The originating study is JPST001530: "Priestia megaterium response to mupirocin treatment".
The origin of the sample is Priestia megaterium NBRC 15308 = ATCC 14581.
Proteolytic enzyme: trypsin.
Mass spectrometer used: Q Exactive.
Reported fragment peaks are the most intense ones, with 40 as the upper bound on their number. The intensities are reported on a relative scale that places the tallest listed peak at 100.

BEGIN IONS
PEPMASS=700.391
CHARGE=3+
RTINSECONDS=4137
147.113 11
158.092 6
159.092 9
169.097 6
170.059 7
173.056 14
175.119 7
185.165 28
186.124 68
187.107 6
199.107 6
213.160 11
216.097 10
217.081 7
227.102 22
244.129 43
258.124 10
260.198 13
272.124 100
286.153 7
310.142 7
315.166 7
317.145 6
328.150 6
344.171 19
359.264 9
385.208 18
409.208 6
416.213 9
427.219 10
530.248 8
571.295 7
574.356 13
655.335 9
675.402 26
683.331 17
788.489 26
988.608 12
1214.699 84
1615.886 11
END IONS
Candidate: DGVIVSEGKPETVITSQVLK [confident]
Explained intensity: 84% | Backbone bonds with an ion: 12 of 19 | Protein match: ABC transporter family protein (BG04_5948, A0A0B6AGG2) | Residues: 215-234
Fragment assignments: {"147.113": "y1", "260.198": "y2", "359.264": "y3", "574.356": "y5", "675.402": "y6", "788.489": "y7", "988.608": "y9", "1214.699": "y11", "1615.886": "y15", "173.056": "b2", "272.124": "b3", "385.208": "b4", "244.129": "a3", "169.097": "int(VS-H2O)", "185.165": "int(VI-CO)", "186.124": "int(GK)", "187.107": "int(VS)", "199.107": "int(PE-CO)", "213.160": "int(VI)", "216.097": "int(SQ)", "217.081": "int(SE)", "227.102": "int(PE)", "310.142": "int(PET-H2O)", "315.166": "int(EGK)", "317.145": "int(TSQ)", "328.150": "int(PET)", "416.213": "int(TSQV)", "427.219": "int(PETV)"}